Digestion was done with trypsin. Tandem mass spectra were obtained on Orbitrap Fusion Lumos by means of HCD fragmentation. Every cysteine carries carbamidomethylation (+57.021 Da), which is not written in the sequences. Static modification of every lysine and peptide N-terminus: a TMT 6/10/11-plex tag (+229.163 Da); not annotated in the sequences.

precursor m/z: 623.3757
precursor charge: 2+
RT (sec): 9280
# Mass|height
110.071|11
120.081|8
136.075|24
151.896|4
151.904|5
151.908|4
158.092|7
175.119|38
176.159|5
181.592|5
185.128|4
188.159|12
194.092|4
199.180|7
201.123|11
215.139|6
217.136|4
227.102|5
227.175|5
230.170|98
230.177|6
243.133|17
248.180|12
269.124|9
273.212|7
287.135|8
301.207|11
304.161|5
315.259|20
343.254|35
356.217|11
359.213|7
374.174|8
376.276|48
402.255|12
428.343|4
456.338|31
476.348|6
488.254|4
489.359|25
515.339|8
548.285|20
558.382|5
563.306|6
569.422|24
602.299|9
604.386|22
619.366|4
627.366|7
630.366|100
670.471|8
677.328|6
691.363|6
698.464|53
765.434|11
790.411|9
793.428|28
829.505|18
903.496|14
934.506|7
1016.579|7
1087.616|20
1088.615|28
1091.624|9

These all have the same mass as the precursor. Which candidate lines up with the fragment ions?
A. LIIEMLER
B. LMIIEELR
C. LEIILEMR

The answer is A. b and y ions matched in the spectrum: 11 for A, 4 for B and 5 for C.

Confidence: 0.99
Assignments: 158.092: y1-NH3, 175.119: y1, 230.170: intact tag, 287.135: y2-NH3, 304.161: y2, 315.259: a1, 343.254: b1, 356.217: int. IIE, 374.174: int. IEM, 428.343: a2, 456.338: b2, 548.285: y4, 569.422: b3, 670.471: a4, 677.328: y5, 698.464: b4, 790.411: y6, 829.505: b5, 903.496: y7
Another precursor seems to contribute: ATLDYLEDIDLK/3 at m/z 623.02, with 376.276: y1, 402.255: b2, 489.359: y2, 515.339: b3, 604.386: y3, 630.366: b4, 793.428: b5